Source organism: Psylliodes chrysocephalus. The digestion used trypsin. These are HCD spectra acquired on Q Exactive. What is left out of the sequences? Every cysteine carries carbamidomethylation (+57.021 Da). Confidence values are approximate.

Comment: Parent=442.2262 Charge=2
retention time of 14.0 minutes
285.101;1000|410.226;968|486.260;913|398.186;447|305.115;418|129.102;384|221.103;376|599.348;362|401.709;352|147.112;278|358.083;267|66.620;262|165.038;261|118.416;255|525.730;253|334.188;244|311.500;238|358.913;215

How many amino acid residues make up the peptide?
7 residues in total.

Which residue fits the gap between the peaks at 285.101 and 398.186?
The step is 113.085; leucine or isoleucine (L/I) has residue mass 113.084 and matches it.

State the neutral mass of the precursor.
882.438 Da = 2 × (m/z − 1.00728).

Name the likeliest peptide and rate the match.
M(+15.99)HLPNQK
ID confidence: 95%

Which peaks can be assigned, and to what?
147.112  y1
486.260  y4
599.348  y5
285.101  b2
398.186  b3
129.102  y1-H2O
221.103  b2-CH4SO
334.188  b3-CH4SO
410.226  precursor-CH4SO²⁺

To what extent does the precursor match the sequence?
The calculated value is m/z 442.2264, and the resulting error is -0.4 ppm.

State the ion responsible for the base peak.
The ion observed at m/z 285.101 is b2. It represents the first 2 residues (MH), charge 1+.

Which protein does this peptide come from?
Apolipophorin (PSYICH_LOCUS3168, A0A9P0CET2), residues 1132 to 1138.